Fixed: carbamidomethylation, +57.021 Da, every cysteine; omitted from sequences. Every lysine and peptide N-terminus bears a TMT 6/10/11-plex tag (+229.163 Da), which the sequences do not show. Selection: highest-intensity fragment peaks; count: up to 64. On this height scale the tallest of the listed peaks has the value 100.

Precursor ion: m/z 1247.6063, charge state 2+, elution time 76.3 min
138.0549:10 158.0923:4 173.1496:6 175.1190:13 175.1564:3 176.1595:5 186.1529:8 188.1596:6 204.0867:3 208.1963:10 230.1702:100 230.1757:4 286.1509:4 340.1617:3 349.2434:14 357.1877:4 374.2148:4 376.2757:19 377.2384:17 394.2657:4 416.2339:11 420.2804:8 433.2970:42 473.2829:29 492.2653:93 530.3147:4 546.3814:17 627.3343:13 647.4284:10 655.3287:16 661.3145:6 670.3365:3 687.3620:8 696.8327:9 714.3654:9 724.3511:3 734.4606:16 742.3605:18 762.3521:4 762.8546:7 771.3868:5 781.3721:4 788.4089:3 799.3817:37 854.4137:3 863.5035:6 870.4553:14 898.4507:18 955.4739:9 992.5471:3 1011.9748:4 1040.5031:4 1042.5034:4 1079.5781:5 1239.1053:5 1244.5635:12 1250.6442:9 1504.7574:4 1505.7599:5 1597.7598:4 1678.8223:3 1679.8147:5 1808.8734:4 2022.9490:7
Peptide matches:
1. FDYSGVGSSDGNSEESTLGK (prob. 99%)
Mods: only the fixed ones
Molecular formula: C100[13C]8H166N24[15N]2O41
Precursor error: +2.7 ppm
Share of listed intensity explained: 69%
Bonds covered: 17 of 19
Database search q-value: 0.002
Source protein: Palmitoyl-protein thioesterase ABHD10, mitochondrial (ABHD10, Q9NUJ1)
Position in protein: 110-129
Stretches of unproven order: S9-D10, G11-N12
Matched peaks: intact tag at 230.17, a1 at 349.24, y1 at 376.28, b1 at 377.24, y2 at 433.30, b2 at 492.27, y3 at 546.38, a3 at 627.33, y4 at 647.43, b3 at 655.33, a4 at 714.37, b4-H2O at 724.35, y5 at 734.46, b4 at 742.36, a5 at 771.39, b5-H2O at 781.37, b5 at 799.38, y6 at 863.50, a6 at 870.46, b6 at 898.45, b7 at 955.47, y7 at 992.55, b8 at 1042.50, y8 at 1079.58, b10 at 1244.56, y10 at 1250.64

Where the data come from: The biological source of the sample is Homo sapiens. Conditions of this sample: run type: fraction series; material: cells; fraction: 3. The proteins were cleaved with trypsin. Mass spectrometer Q Exactive HF, fragmentation HCD.